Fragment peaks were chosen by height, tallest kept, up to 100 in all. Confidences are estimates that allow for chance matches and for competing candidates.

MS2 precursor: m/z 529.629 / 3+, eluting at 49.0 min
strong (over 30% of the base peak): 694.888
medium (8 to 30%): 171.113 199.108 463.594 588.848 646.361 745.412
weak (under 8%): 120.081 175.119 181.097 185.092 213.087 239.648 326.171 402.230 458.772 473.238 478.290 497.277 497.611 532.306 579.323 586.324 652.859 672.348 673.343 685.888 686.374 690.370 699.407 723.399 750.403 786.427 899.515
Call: PTPDLFLLPDRFR
How sure: very strong
Modifications: none
Formula: C75H115N19O19
Theoretical neutral mass: 1585.8617 Da
Matched intensity: 96%
Backbone bonds with an ion: 10 of 12
Neutral mass: 1585.865 Da
Assignments:
  175.119 y1 +R
  478.290 y3 +RF
  239.648 y3++
  690.370 y5 +PD
  402.230 y6++ +L
  458.772 y7++ +L
  532.306 y8++ +F
  588.848 y9++ +L
  646.361 y10++ +D
  694.888 y11++ +P
  463.594 y11+++
  745.412 y12++ +T
  497.277 y12+++
  199.108 b2 +PT
  673.343 y5-NH3
  786.427 y6-NH3
  899.515 y7-NH3
  685.888 y11-H2O++
  686.374 y11-NH3++
  181.097 b2-H2O
  171.113 a2
  185.092 internal PD-CO
  213.087 internal PD
  326.171 internal PDL
  473.238 internal PDLF
  586.324 internal PDLFL
  699.407 internal PDLFLL
  120.081 imm(F)
  497.611 y12+++ isotope

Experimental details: Experimental condition: run type: standard; material: synthetic tryptic peptide pool. The fragmentation method was HCD, and the measurements were made on Orbitrap Fusion ETD. The peptides are synthetic standards.